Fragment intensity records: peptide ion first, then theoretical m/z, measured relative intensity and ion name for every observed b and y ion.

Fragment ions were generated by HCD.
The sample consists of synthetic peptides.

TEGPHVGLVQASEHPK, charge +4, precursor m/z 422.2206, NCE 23
147.113=20.2 (y1)
191.116=3.1 (y3++)
231.098=63.2 (b2)
244.166=44.3 (y2)
261.619=12.7 (b5++)
288.119=3.0 (b3)
299.153=20.4 (y5++)
299.159=20.4 (y8+++)
311.153=5.0 (b6++)
334.672=23.6 (y6++)
339.664=3.9 (b7++)
381.224=21.2 (y3)
388.884=3.3 (y11+++)
396.206=42.7 (b8++)
398.701=24.8 (y7++)
434.570=7.8 (y12+++)
445.740=46.6 (b9++)
448.235=14.7 (y8++)
466.921=5.0 (y13+++)
481.572=2.1 (b14+++)
485.928=100.0 (y14+++)
509.769=18.0 (b10++)
510.267=35.5 (y4)
522.231=11.4 (b5)
528.943=26.2 (y15+++)
533.288=16.6 (y10++)
545.288=3.7 (b11++)
582.822=21.0 (y11++)
597.299=75.2 (y5)
668.336=83.0 (y6)
678.321=3.5 (b7)
791.405=30.6 (b8)
796.395=16.0 (y7)
890.473=7.8 (b9)

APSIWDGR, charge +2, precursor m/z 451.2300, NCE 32
169.097=15.7 (b2)
175.119=2.7 (y1)
232.140=50.2 (y2)
256.129=10.7 (b3)
267.127=1.0 (y4++)
323.669=1.0 (y5++)
347.167=11.9 (y3)
369.213=1.6 (b4)
415.711=35.7 (y7++)
533.247=63.2 (y4)
646.331=33.4 (y5)
670.320=0.4 (b6)
733.363=100.0 (y6)
830.416=8.5 (y7)

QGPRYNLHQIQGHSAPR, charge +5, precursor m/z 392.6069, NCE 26
175.119=10.3 (y1)
186.087=2.6 (b2)
215.624=0.9 (y4++)
272.172=32.4 (y2)
284.154=14.0 (y5++)
289.159=0.9 (y8+++)
312.664=13.7 (y6++)
322.835=3.2 (b8+++)
343.209=23.0 (y3)
358.677=1.5 (b6++)
376.694=12.3 (y7++)
377.532=29.5 (y10+++)
415.219=18.8 (b7++)
415.227=18.8 (y11+++)
430.241=100.0 (y4)
433.236=20.6 (y8++)
453.241=15.7 (y12+++)
483.749=11.9 (b8++)
497.265=16.7 (y9++)
507.595=11.7 (y13+++)
547.778=1.4 (b9++)
565.794=20.0 (y10++)
567.300=11.3 (y5)
602.305=4.1 (b5)
604.320=4.9 (b10++)
622.336=1.5 (y11++)
624.321=22.8 (y6)
679.358=3.1 (y12++)
752.380=9.4 (y7)
829.432=1.3 (b7)
865.464=6.3 (y8)
993.522=1.4 (y9)

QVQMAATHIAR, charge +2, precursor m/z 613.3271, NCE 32
175.119=79.2 (y1)
228.134=59.9 (b2)
246.156=59.8 (y2)
356.193=43.8 (b3)
359.240=14.3 (y3)
490.753=11.8 (b9++)
496.299=31.7 (y4)
558.270=11.7 (b5)
668.384=89.5 (y6)
739.421=100.0 (y7)
870.461=56.8 (y8)
998.520=53.9 (y9)

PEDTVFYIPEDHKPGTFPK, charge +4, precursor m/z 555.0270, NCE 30
147.113=2.8 (y1)
227.103=5.0 (b2)
244.166=10.8 (y2)
323.682=2.3 (y6++)
342.130=14.4 (b3)
391.234=1.3 (y3)
418.216=12.9 (y11+++)
443.177=7.2 (b4)
455.910=1.2 (y12+++)
456.259=6.1 (y8++)
513.772=4.2 (y9++)
542.246=9.8 (b5)
549.303=1.7 (y5)
578.293=3.4 (y10++)
626.820=100.0 (y11++)
646.356=12.9 (y6)
683.362=9.2 (y12++)
689.314=19.6 (b6)
764.893=5.6 (y13++)
774.451=2.5 (y7)
838.428=2.1 (y14++)
852.377=9.7 (b7)
911.510=2.6 (y8)
965.461=0.5 (b8)
1026.537=0.9 (y9)
1155.579=0.7 (y10)
1252.632=1.7 (y11)

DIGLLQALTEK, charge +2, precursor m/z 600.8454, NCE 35
147.113=24.5 (y1)
229.118=57.1 (b2)
276.155=8.0 (y2)
286.140=100.0 (b3)
377.203=34.6 (y3)
399.224=21.9 (b4)
401.737=5.3 (y7++)
490.287=22.9 (y4)
512.308=3.8 (b5)
561.324=35.9 (y5)
689.383=40.3 (y6)
711.404=3.6 (b7)
802.467=69.3 (y7)
915.551=8.1 (y8)
972.572=82.9 (y9)

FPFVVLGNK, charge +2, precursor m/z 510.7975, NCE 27
147.113=5.4 (y1)
245.128=21.7 (b2)
261.156=3.0 (y2)
318.177=7.0 (y3)
388.737=4.3 (y7++)
392.197=7.5 (b3)
431.261=7.8 (y4)
437.263=100.0 (y8++)
491.265=5.6 (b4)
530.330=20.1 (y5)
590.334=2.6 (b5)
629.398=18.9 (y6)
703.418=2.5 (b6)
776.466=42.2 (y7)
873.519=14.4 (y8)

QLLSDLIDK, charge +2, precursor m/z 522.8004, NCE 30
147.113=15.7 (y1)
242.150=13.7 (b2)
262.140=40.7 (y2)
345.687=0.5 (y6++)
355.234=4.8 (b3)
375.224=15.9 (y3)
402.229=13.8 (y7++)
488.308=22.7 (y4)
557.293=0.6 (b5)
603.335=28.1 (y5)
690.367=100.0 (y6)
803.451=75.9 (y7)
898.488=1.3 (b8)
916.535=7.4 (y8)

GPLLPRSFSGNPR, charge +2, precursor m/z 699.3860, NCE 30
155.081=36.2 (b2)
175.119=56.8 (y1)
268.166=100.0 (b3)
272.172=28.2 (y2)
381.250=23.5 (b4)
509.265=33.3 (y9++)
530.268=8.3 (y5)
670.875=8.6 (y12++)
677.337=9.1 (y6)
764.369=29.5 (y7)
868.504=8.8 (b8)
1017.522=11.2 (y9)
1126.600=81.7 (b11)
1223.653=7.3 (b12)

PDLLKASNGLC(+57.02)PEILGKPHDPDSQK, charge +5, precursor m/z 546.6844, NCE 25
147.113=3.7 (y1)
213.087=8.4 (b2)
275.171=0.7 (y2)
287.645=8.3 (y5++)
319.697=0.6 (b6++)
326.171=8.8 (b3)
345.159=2.1 (y6++)
362.203=8.7 (y3)
370.184=0.8 (y10+++)
407.879=13.7 (y11+++)
413.688=0.6 (y7++)
420.235=2.3 (b8++)
439.255=10.9 (b4)
445.574=11.9 (y12+++)
448.745=7.2 (b9++)
462.215=12.9 (y8++)
477.230=1.3 (y4)
488.588=4.5 (y13+++)
505.287=21.4 (b10++)
520.939=47.9 (y14+++)
526.262=3.9 (y9++)
554.773=60.3 (y10++)
567.350=2.1 (b5)
574.282=37.0 (y15+++)
574.283=37.0 (y5)
585.303=55.7 (b11++)
611.315=100.0 (y11++)
630.984=0.7 (y17+++)
633.829=1.7 (b12++)
638.387=2.6 (b6)
667.857=64.9 (y12++)
689.310=3.3 (y6)
698.350=30.4 (b13++)
719.377=1.4 (b20+++)
732.378=5.8 (y13++)
754.893=4.1 (b14++)
764.386=1.5 (y21+++)
780.904=22.4 (y14++)
826.369=0.7 (y7)
839.462=1.2 (b8)
860.920=1.8 (y15++)
896.484=3.3 (b9)
923.422=11.4 (y8)
1009.568=6.8 (b10)
1108.538=1.5 (y10)
1169.598=3.9 (b11)
1221.622=0.5 (y11)

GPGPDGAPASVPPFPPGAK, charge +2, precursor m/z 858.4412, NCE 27
147.113=2.5 (y1)
155.081=3.2 (b2)
218.150=1.3 (y2)
275.171=1.8 (y3)
372.224=7.0 (y4)
424.183=22.8 (b5)
469.277=59.0 (y5)
481.204=11.6 (b6)
552.241=40.8 (b7)
582.824=2.5 (y12++)
616.345=2.5 (y6)
713.398=5.1 (y7)
720.331=4.0 (b9)
752.893=8.2 (y16++)
781.404=3.9 (y17++)
807.363=2.4 (b10)
810.451=100.0 (y8)
829.930=2.8 (y18++)
906.432=26.8 (b11)
909.519=5.9 (y9)
996.551=7.7 (y10)
1003.484=1.8 (b12)
1067.588=3.2 (y11)
1164.641=97.3 (y12)
1235.678=6.0 (y13)
1247.605=21.5 (b14)
1292.700=12.9 (y14)
1344.658=2.5 (b15)
1407.727=1.7 (y15)
1561.801=6.4 (y17)

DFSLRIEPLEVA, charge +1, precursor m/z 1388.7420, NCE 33
189.123=0.9 (y2)
263.103=5.1 (b2)
318.166=2.6 (y3)
350.135=11.7 (b3)
463.219=4.2 (b4)
528.303=31.4 (y5)
619.320=25.2 (b5)
657.345=4.8 (y6)
732.404=6.7 (b6)
770.429=1.3 (y7)
861.446=78.9 (b7)
926.531=5.0 (y8)
1039.615=5.2 (y9)
1071.583=4.5 (b9)
1126.647=5.3 (y10)
1200.626=39.1 (b10)
1273.715=100.0 (y11)
1299.694=10.8 (b11)

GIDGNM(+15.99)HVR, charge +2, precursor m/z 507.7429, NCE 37
171.113=83.3 (b2)
175.119=100.0 (y1)
274.187=36.5 (y2)
365.177=58.5 (y6++)
411.246=70.9 (y3)
420.687=29.8 (b8++)
422.690=44.3 (y7++)
729.346=54.6 (y6)
844.373=89.6 (y7)

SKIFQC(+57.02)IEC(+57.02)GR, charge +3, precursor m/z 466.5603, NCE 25
175.119=3.2 (y1)
196.589=1.6 (y3++)
216.134=10.7 (b2)
232.140=6.9 (y2)
261.110=1.4 (y4++)
302.676=6.4 (b5++)
317.652=3.2 (y5++)
329.218=6.0 (b3)
382.692=11.7 (b6++)
392.171=38.1 (y3)
397.668=6.3 (y6++)
439.234=5.8 (b7++)
461.697=3.2 (y7++)
476.287=7.0 (b4)
521.214=100.0 (y4)
535.231=2.3 (y8++)
583.770=0.5 (b9++)
591.773=1.5 (y9++)
604.345=9.7 (b5)
634.298=21.6 (y5)
655.821=1.1 (y10++)
764.376=22.3 (b6)
794.328=12.8 (y6)
877.460=3.9 (b7)
922.387=1.4 (y7)
1006.503=0.6 (b8)